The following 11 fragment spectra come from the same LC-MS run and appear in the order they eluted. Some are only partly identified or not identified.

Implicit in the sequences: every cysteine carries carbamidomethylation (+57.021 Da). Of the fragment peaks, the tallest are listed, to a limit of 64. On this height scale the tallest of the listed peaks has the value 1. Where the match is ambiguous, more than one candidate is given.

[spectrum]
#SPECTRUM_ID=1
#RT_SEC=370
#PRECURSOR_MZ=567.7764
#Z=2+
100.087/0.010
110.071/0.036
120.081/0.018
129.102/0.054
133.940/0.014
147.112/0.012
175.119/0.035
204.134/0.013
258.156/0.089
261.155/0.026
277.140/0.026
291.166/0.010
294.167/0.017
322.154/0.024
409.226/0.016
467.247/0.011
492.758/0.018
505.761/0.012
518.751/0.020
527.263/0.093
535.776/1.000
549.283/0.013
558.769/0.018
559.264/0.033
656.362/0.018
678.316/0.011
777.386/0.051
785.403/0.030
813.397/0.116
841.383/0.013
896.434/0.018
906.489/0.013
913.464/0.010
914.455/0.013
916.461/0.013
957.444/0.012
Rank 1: HRVQYEM[Oxidation]R
ID confidence: 99%
Share of listed intensity explained: 78%
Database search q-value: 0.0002
Peak assignments: 110.071 -> Imm-H, 175.119 -> y_1, 258.156 -> y_2-CH4SO, 277.140 -> b_2-NH3, 294.167 -> b_2, 322.154 -> y_2, 535.776 -> precursor-CH4SO 2+, 558.769 -> precursor-H2O 2+, 559.264 -> precursor-NH3 2+, 678.316 -> y_5-CH4SO, 777.386 -> y_6-CH4SO, 785.403 -> a_6, 813.397 -> b_6, 841.383 -> y_6, 896.434 -> b_7-CH4SO

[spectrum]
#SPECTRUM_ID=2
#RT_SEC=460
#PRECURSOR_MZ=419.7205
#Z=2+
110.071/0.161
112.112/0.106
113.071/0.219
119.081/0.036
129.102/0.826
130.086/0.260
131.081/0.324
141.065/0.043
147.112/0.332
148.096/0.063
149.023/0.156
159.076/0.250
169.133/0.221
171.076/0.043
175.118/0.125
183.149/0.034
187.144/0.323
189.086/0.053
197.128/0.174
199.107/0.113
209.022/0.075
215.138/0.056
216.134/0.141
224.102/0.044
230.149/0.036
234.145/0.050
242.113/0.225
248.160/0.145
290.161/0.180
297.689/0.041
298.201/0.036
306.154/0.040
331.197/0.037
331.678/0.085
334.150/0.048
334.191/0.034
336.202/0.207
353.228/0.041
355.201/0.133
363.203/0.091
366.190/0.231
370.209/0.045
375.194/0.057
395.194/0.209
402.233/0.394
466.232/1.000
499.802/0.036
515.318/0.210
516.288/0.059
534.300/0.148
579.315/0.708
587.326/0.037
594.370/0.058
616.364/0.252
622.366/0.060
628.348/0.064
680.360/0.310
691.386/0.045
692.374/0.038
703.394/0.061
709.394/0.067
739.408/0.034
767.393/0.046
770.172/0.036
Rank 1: ASTLAM[Oxidation]TK
ID confidence: 99%
Share of listed intensity explained: 68%
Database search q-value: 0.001
Peak assignments: 129.102 -> y_1-H2O, 130.086 -> y_1-NH3, 131.081 -> a_2, 141.065 -> b_2-H2O, 147.112 -> y_1, 159.076 -> b_2, 171.076 -> internal ST-H2O, 187.144 -> internal TL-CO, 189.086 -> internal ST, 197.128 -> internal TL-H2O, 215.138 -> internal TL, 230.149 -> y_2-H2O, 242.113 -> b_3-H2O, 248.160 -> y_2, 290.161 -> y_5 2+, 331.197 -> y_3-CH4SO, 331.678 -> y_6-H2O 2+, 375.194 -> y_7-H2O 2+, 395.194 -> y_3, 402.233 -> y_4-CH4SO, 466.232 -> y_4, 515.318 -> y_5-CH4SO, 579.315 -> y_5, 616.364 -> y_6-CH4SO, 680.360 -> y_6, 703.394 -> y_7-CH4SO, 767.393 -> y_7

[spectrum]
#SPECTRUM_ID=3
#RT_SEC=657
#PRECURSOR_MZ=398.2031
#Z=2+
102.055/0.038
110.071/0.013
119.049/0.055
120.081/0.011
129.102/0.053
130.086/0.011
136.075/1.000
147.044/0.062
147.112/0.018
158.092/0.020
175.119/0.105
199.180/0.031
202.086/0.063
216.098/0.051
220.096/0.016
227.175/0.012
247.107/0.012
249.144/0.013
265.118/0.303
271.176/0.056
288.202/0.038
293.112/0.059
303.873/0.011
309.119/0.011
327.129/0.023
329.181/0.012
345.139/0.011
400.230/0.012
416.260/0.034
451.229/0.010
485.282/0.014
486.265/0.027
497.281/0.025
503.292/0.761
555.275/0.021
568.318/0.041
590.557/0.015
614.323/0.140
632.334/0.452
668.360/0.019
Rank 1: YTGEGLR
ID confidence: 85%
Alternatives: anything else (15%)
Share of listed intensity explained: 59%
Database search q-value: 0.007
Peak assignments: 102.055 -> Imm-E, 136.075 -> Imm-Y, 158.092 -> y_1-NH3, 175.119 -> y_1, 247.107 -> b_2-H2O, 265.118 -> b_2, 271.176 -> y_2-NH3, 288.202 -> y_2, 345.139 -> internal TGEG, 614.323 -> y_6-H2O, 632.334 -> y_6

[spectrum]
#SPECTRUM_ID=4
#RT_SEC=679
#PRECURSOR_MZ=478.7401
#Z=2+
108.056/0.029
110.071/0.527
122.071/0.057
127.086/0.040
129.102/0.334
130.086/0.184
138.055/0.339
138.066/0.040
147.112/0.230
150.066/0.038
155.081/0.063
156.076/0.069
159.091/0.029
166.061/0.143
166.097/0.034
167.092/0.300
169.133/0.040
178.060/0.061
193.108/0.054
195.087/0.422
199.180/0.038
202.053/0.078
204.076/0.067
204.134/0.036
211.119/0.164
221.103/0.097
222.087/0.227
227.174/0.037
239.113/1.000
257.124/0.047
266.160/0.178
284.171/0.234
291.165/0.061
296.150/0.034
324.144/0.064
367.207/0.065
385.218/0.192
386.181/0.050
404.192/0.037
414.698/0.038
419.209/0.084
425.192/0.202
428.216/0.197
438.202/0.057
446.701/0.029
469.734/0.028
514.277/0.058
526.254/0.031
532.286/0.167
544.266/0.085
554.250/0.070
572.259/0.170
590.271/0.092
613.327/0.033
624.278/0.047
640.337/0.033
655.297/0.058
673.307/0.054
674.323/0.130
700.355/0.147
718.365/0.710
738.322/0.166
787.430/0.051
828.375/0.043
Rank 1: THWFTHK
ID confidence: 99%
Share of listed intensity explained: 64%
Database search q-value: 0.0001
Peak assignments: 110.071 -> Imm-H, 129.102 -> y_1-H2O, 130.086 -> y_1-NH3, 147.112 -> y_1, 159.091 -> Imm-W, 211.119 -> a_2, 221.103 -> b_2-H2O, 239.113 -> b_2, 266.160 -> y_2-H2O, 284.171 -> y_2, 296.150 -> internal HW-CO, 324.144 -> internal HW, 367.207 -> y_3-H2O, 385.218 -> y_3, 386.181 -> internal FTH, 419.209 -> y_6-H2O 2+, 425.192 -> b_3, 428.216 -> y_6 2+, 469.734 -> precursor-H2O 2+, 514.277 -> y_4-H2O, 532.286 -> y_4, 544.266 -> a_4, 554.250 -> b_4-H2O, 572.259 -> b_4, 655.297 -> b_5-H2O, 673.307 -> b_5, 700.355 -> y_5-H2O, 718.365 -> y_5
Further peaks fit a co-eluting peptide: AM[Oxidation]NWM[Oxidation]SGK/2 at m/z 478.70, with 204.134 -> y_2, 291.165 -> y_3, 438.202 -> y_4, 624.278 -> y_5, 738.322 -> y_6

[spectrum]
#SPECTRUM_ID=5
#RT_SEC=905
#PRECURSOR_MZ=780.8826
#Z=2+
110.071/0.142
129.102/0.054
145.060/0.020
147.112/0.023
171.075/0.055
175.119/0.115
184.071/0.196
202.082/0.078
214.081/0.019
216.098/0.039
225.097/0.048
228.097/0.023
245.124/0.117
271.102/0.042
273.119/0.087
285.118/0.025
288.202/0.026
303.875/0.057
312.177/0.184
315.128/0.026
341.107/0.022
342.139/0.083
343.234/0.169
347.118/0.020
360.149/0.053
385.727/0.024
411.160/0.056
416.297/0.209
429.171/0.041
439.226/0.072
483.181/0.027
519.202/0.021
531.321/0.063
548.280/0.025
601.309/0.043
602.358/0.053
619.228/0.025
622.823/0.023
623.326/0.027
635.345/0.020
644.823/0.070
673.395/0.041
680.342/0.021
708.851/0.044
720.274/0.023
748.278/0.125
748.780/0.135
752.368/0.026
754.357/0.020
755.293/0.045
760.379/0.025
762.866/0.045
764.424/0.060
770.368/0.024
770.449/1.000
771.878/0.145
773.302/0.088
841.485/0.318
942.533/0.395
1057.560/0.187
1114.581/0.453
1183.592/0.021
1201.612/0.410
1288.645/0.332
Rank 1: GSGASSGDTAPAADKLR
ID confidence: 99%
Share of listed intensity explained: 74%
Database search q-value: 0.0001
Peak assignments: 145.060 -> b_2, 175.119 -> y_1, 184.071 -> b_3-H2O, 202.082 -> b_3, 216.098 -> internal SGA, 245.124 -> a_4, 273.119 -> b_4, 288.202 -> y_2, 342.139 -> b_5-H2O, 347.118 -> internal SSGD, 360.149 -> b_5, 416.297 -> y_3, 429.171 -> b_6-H2O, 531.321 -> y_4, 601.309 -> y_12 2+, 602.358 -> y_5, 619.228 -> b_8, 644.823 -> y_13 2+, 673.395 -> y_6, 680.342 -> y_14 2+, 708.851 -> y_15 2+, 720.274 -> b_9, 752.368 -> y_16 2+, 770.449 -> y_7, 771.878 -> precursor-H2O 2+, 773.302 -> b_10-H2O, 841.485 -> y_8, 942.533 -> y_9, 1057.560 -> y_10, 1114.581 -> y_11, 1183.592 -> y_12-H2O, 1201.612 -> y_12, 1288.645 -> y_13

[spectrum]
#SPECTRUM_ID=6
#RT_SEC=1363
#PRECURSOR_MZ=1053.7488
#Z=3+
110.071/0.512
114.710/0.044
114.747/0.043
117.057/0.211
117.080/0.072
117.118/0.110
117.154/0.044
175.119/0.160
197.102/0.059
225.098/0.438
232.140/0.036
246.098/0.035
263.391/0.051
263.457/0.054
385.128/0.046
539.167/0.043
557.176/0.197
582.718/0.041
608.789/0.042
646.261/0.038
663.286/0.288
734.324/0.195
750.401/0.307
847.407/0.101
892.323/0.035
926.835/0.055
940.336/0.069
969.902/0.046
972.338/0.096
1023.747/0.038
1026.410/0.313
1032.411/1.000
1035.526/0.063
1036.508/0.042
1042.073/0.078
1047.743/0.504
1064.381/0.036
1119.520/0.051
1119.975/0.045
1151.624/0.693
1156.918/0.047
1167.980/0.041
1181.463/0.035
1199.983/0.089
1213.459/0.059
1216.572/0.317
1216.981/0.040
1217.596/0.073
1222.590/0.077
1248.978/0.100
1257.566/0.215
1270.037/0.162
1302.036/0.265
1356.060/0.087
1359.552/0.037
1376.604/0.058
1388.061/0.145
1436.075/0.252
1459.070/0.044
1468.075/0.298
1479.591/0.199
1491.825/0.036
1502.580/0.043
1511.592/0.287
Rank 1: HSCGDGFCSRPNM[Oxidation]CTCPSGQIAPSCGSR
ID confidence: 99%
Share of listed intensity explained: 69%
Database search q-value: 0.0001
Peak assignments: 110.071 -> Imm-H, 175.119 -> y_1, 197.102 -> a_2, 225.098 -> b_2, 385.128 -> b_3, 539.167 -> b_5-H2O, 557.176 -> b_5, 582.718 -> b_10 2+, 608.789 -> y_12 2+, 646.261 -> y_6-NH3, 663.286 -> y_6, 734.324 -> y_7, 847.407 -> y_8, 892.323 -> b_15 2+, 972.338 -> b_16 2+, 1032.411 -> precursor-CH4SO 3+, 1047.743 -> precursor-H2O 3+, 1064.381 -> b_18 2+, 1119.520 -> y_11, 1119.975 -> y_20 2+, 1156.918 -> b_20 2+, 1199.983 -> y_21 2+, 1213.459 -> b_21 2+, 1216.572 -> y_12, 1248.978 -> b_22 2+, 1270.037 -> y_23-CH4SO 2+, 1302.036 -> y_23 2+, 1356.060 -> y_25-CH4SO 2+, 1359.552 -> y_24 2+, 1376.604 -> y_13, 1388.061 -> y_25 2+, 1436.075 -> y_26-CH4SO 2+, 1459.070 -> y_26-H2O 2+, 1468.075 -> y_26 2+, 1479.591 -> y_27-CH4SO 2+, 1502.580 -> y_27-H2O 2+, 1511.592 -> y_27 2+

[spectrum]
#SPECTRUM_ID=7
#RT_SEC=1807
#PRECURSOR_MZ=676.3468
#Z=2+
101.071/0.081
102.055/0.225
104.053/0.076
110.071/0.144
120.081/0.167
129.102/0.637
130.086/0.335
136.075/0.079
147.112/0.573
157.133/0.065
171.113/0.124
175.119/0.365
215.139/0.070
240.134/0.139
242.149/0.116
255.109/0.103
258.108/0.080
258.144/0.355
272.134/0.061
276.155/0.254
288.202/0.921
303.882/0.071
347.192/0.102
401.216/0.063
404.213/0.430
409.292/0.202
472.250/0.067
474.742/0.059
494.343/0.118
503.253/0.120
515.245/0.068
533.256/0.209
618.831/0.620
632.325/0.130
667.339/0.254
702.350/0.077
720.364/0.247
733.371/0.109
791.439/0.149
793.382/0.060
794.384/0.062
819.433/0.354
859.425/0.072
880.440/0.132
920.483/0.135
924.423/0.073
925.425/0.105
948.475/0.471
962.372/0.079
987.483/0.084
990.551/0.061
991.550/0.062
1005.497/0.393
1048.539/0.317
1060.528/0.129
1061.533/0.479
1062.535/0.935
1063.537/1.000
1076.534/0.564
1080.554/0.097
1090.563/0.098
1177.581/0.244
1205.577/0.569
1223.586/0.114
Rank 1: DRSIFTVEGAEK
ID confidence: 99%
Share of listed intensity explained: 73%
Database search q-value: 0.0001
Peak assignments: 102.055 -> Imm-E, 120.081 -> Imm-F, 129.102 -> y_1-H2O, 130.086 -> y_1-NH3, 147.112 -> y_1, 255.109 -> b_2-NH3, 258.108 -> internal EGA, 258.144 -> y_2-H2O, 272.134 -> b_2, 276.155 -> y_2, 347.192 -> y_3, 401.216 -> b_7-H2O 2+, 404.213 -> y_4, 472.250 -> b_4, 474.742 -> b_8 2+, 503.253 -> b_9 2+, 515.245 -> y_5-H2O, 533.256 -> y_5, 618.831 -> y_11 2+, 632.325 -> y_6, 667.339 -> precursor-H2O 2+, 702.350 -> b_6-H2O, 720.364 -> b_6, 733.371 -> y_7, 791.439 -> a_7, 819.433 -> b_7, 880.440 -> y_8, 920.483 -> a_8, 948.475 -> b_8, 987.483 -> b_9-H2O, 1005.497 -> b_9, 1048.539 -> a_10, 1062.535 -> y_10-H2O, 1063.537 -> y_10-NH3, 1076.534 -> b_10, 1080.554 -> y_10, 1177.581 -> a_11, 1205.577 -> b_11

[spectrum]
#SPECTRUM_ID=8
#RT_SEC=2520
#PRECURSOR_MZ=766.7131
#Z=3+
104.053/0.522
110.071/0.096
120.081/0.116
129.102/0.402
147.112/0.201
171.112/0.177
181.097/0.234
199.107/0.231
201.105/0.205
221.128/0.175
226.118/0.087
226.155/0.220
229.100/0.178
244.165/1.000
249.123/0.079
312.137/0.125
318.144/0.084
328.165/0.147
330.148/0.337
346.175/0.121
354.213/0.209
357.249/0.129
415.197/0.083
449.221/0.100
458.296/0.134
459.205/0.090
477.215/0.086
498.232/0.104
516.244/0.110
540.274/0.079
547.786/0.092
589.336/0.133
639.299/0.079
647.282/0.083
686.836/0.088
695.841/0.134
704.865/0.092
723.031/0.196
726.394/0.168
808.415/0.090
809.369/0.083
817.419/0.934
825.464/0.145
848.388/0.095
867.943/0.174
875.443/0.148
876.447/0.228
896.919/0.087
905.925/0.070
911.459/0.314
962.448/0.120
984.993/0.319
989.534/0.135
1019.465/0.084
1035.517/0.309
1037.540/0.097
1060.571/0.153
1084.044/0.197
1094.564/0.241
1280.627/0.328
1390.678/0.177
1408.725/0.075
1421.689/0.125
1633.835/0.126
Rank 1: MPTFSTPGAKGEGPDVHMTLPK
ID confidence: 99%
Share of listed intensity explained: 82%
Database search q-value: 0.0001
Peak assignments: 104.053 -> Imm-M, 110.071 -> Imm-H, 120.081 -> Imm-F, 129.102 -> y_1-H2O, 147.112 -> y_1, 171.112 -> internal PT-CO, 181.097 -> internal PT-H2O, 199.107 -> internal PT, 201.105 -> a_2, 221.128 -> internal TF-CO, 226.118 -> internal PGA, 226.155 -> y_2-H2O, 229.100 -> b_2, 244.165 -> y_2, 249.123 -> internal TF, 312.137 -> b_3-H2O, 328.165 -> internal PTF-H2O, 330.148 -> b_3, 346.175 -> internal PTF, 354.213 -> internal PGAK, 357.249 -> y_3, 449.221 -> a_4, 458.296 -> y_4, 459.205 -> b_4-H2O, 477.215 -> b_4, 540.274 -> internal PGAKGE, 547.786 -> y_10 2+, 589.336 -> y_5, 647.282 -> b_6-H2O, 704.865 -> y_13 2+, 723.031 -> y_21 3+, 726.394 -> y_6, 808.415 -> y_16-H2O 2+, 817.419 -> y_16 2+, 825.464 -> y_7, 867.943 -> y_17 2+, 911.459 -> y_18 2+, 984.993 -> y_19 2+, 1019.465 -> b_20-NH3 2+, 1035.517 -> y_20 2+, 1037.540 -> y_9, 1084.044 -> y_21 2+, 1094.564 -> y_10, 1280.627 -> y_12, 1408.725 -> y_13, 1633.835 -> y_16

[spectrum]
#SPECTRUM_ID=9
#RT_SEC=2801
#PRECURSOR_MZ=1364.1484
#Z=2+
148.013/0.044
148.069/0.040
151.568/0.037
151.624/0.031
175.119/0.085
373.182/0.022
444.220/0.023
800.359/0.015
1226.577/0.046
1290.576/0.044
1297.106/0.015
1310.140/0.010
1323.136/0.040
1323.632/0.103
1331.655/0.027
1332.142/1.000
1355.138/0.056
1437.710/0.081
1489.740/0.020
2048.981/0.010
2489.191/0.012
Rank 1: RSEAPPHIFSISDNAYQYM[Oxidation]LTDR
ID confidence: 60%
Alternatives: anything else (40%)
Peak assignments: 175.119 -> y_1, 373.182 -> b_3, 444.220 -> b_4, 1226.577 -> y_10-CH4SO, 1290.576 -> y_10, 1332.142 -> precursor-CH4SO 2+, 1355.138 -> precursor-H2O 2+, 1437.710 -> b_13

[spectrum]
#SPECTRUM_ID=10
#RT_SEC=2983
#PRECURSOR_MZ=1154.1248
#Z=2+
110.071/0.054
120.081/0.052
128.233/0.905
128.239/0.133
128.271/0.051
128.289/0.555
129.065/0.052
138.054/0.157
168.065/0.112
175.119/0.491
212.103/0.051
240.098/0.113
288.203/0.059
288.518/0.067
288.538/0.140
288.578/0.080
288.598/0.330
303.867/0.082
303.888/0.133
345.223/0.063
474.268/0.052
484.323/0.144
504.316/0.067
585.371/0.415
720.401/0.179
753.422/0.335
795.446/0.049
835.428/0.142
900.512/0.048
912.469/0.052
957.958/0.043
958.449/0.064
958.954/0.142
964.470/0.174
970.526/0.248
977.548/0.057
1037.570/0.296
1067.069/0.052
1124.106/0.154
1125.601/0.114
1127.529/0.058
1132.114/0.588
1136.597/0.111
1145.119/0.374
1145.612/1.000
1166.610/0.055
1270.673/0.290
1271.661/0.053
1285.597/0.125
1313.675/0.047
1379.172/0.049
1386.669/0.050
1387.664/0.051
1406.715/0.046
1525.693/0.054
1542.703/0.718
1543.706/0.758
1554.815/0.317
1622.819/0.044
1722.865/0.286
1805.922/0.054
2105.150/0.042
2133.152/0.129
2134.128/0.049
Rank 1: LRVTGPEGALFEHSVETPLVR
ID confidence: 90%
Share of listed intensity explained: 38%
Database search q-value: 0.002
Peak assignments: 110.071 -> Imm-H, 120.081 -> Imm-F, 175.119 -> y_1, 484.323 -> y_4, 585.371 -> y_5, 753.422 -> b_7, 900.512 -> y_8, 912.469 -> b_17 2+, 977.548 -> b_10-NH3, 1037.570 -> y_9, 1067.069 -> b_20 2+, 1145.119 -> precursor-H2O 2+, 1145.612 -> precursor-NH3 2+, 1166.610 -> y_10, 1270.673 -> b_12, 1313.675 -> y_11, 1554.815 -> y_14, 1722.865 -> b_16, 1805.922 -> b_17-H2O, 2133.152 -> b_20

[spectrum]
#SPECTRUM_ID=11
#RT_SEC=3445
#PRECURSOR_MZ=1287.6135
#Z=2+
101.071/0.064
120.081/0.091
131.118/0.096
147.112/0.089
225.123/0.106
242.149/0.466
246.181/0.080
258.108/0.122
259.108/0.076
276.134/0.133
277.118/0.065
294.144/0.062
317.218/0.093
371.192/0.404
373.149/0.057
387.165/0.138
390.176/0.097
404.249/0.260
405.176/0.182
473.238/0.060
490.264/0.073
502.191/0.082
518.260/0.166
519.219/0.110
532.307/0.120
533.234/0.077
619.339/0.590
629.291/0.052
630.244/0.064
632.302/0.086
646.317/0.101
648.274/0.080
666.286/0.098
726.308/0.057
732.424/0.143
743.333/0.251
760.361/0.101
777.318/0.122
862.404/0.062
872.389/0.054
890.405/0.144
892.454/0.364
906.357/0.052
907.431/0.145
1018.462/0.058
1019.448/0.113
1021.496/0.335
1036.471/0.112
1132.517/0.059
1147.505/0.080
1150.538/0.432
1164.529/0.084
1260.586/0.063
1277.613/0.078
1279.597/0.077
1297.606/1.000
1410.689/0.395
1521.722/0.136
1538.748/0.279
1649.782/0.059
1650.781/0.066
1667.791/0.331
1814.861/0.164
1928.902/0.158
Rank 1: LQEFQNFEQIFEECISQSAVK
ID confidence: 99%
Share of listed intensity explained: 89%
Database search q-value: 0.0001
Peak assignments: 101.071 -> Imm-Q, 120.081 -> Imm-F, 147.112 -> y_1, 225.123 -> b_2-NH3, 242.149 -> b_2, 246.181 -> y_2, 258.108 -> internal QE, 259.108 -> internal EF-H2O, 276.134 -> internal FQ, 277.118 -> internal EF, 317.218 -> y_3, 371.192 -> b_3, 387.165 -> internal QEF-H2O, 390.176 -> internal FQN, 404.249 -> y_4, 405.176 -> internal QEF, 490.264 -> a_4, 518.260 -> b_4, 519.219 -> internal EFQN, 532.307 -> y_5, 533.234 -> internal QEFQ, 619.339 -> y_6, 629.291 -> b_5-NH3, 646.317 -> b_5, 732.424 -> y_7, 743.333 -> b_6-NH3, 760.361 -> b_6, 890.405 -> b_7-NH3, 892.454 -> y_8, 907.431 -> b_7, 1018.462 -> b_8-H2O, 1019.448 -> b_8-NH3, 1021.496 -> y_9, 1036.471 -> b_8, 1147.505 -> b_9-NH3, 1150.538 -> y_10, 1164.529 -> b_9, 1260.586 -> b_10-NH3, 1277.613 -> b_10, 1279.597 -> y_11-H2O, 1297.606 -> y_11, 1410.689 -> y_12, 1521.722 -> y_13-NH3, 1538.748 -> y_13, 1649.782 -> y_14-H2O, 1650.781 -> y_14-H2O isotope, 1667.791 -> y_14, 1814.861 -> y_15, 1928.902 -> y_16

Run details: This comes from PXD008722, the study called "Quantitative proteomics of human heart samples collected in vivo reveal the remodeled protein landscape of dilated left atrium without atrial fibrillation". The sample was sourced from Homo sapiens. The proteins were cleaved with trypsin. Acquired on Q Exactive with HCD.